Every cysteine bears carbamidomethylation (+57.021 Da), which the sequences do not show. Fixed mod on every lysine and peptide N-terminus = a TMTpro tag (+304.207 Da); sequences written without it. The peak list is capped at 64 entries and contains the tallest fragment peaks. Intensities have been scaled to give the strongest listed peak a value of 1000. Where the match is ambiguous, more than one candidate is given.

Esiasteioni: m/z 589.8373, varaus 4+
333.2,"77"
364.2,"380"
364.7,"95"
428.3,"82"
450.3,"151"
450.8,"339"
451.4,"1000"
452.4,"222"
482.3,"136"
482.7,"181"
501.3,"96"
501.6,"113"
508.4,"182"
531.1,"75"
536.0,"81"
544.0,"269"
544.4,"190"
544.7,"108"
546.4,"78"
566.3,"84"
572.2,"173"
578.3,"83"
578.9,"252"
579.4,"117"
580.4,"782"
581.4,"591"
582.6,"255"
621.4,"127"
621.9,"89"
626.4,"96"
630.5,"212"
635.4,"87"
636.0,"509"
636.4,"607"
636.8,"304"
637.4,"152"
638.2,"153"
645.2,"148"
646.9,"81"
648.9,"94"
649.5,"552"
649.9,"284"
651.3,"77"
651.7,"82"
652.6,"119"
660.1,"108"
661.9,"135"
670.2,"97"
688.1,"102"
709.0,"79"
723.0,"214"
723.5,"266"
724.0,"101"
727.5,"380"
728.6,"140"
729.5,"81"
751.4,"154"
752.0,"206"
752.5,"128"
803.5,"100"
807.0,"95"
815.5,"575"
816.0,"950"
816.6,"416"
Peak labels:
451.4	y1 +K
580.4	y2 +E
727.5	y3 +F
364.2	y3(2+)
450.8	b2(2+) +YK
649.5	b5(2+) +PWN
723.0	b6(2+) +F
751.4	b7(2+) +G
815.5	b8(2+) +Q
452.4	y1+i
728.6	y3+i
Sequence: YKPWNFGQFEK (near certain)
Modifications: only the fixed ones | Chemical formula: C95[13C]21H169N19[15N]6O26 | Order not shown by the fragments: Y1-K2, P3-N5

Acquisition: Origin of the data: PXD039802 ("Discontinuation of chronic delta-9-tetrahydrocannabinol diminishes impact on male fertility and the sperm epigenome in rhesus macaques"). The sample material stems from Macaca mulatta. Conditions of this sample: run type: fraction series; material: seminal fluid; mixed conditions: pre-THC, moderate THC, heavy THC and post-discontinuation samples plus pooled reference. The digestion used trypsin. Mass spectrometer: Orbitrap Fusion. Expect fragment mass errors of up to 0.5 m/z.